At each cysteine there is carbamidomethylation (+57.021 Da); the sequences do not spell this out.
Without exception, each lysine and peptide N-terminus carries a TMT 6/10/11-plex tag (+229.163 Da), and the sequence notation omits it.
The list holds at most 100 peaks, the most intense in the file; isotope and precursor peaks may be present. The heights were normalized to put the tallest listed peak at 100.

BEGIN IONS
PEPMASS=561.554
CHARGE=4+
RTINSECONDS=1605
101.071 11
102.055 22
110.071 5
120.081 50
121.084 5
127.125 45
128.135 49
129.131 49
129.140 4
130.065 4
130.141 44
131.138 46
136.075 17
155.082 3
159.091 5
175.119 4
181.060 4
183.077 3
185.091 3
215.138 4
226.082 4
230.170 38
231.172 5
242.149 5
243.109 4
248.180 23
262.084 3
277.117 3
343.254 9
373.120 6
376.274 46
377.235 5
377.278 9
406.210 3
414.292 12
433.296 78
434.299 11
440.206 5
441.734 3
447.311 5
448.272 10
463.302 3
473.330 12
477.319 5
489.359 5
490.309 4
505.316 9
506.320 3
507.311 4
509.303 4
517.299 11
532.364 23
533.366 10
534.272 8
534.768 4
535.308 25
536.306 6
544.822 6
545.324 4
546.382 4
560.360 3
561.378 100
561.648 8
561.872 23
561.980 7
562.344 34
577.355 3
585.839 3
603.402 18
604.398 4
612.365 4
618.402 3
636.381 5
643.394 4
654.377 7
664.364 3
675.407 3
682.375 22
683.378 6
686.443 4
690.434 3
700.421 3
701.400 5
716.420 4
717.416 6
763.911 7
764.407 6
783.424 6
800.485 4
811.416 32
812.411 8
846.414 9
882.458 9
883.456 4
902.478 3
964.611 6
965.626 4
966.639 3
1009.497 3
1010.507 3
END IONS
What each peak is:
376.27 → y1
433.30 → y2
532.36 → y3
603.40 → y4
377.24 → b1
448.27 → b2
535.31 → b3
682.38 → b4
811.42 → b5
882.46 → b6
1010.51 → b7
800.49 → y6-CH4SO
517.30 → b3-H2O
664.36 → b4-H2O
507.31 → a3
654.38 → a4
783.42 → a5
242.15 → int. LQ
243.11 → int. QN
262.08 → int. NM(ox)
277.12 → int. FE
101.07 → Imm-Q
102.06 → Imm-E
120.08 → Imm-F
230.17 → whole tag
127.13 → tag reporter
128.14 → tag reporter
129.13 → tag reporter
129.14 → tag reporter
130.14 → tag reporter
131.14 → tag reporter
121.08 → Imm-F isotope
231.17 → whole tag isotope
377.28 → y1 isotope
434.30 → y2 isotope
533.37 → y3 isotope
683.38 → b4 isotope
883.46 → b6 isotope
Candidate: FASFEAQGALQNM(ox)AVGK (almost certain, 99%)
Mods: oxidation on M13; Matched intensity: 61%; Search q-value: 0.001; Precursor neutral mass: 2242.187 Da

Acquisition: Sample from Gallus gallus. Sample conditions: strain: specific-pathogen-free chicken; material: bursa of Fabricius; fraction: 8. Proteins were cut into peptides with trypsin. Run on Q Exactive Plus, fragmented with HCD.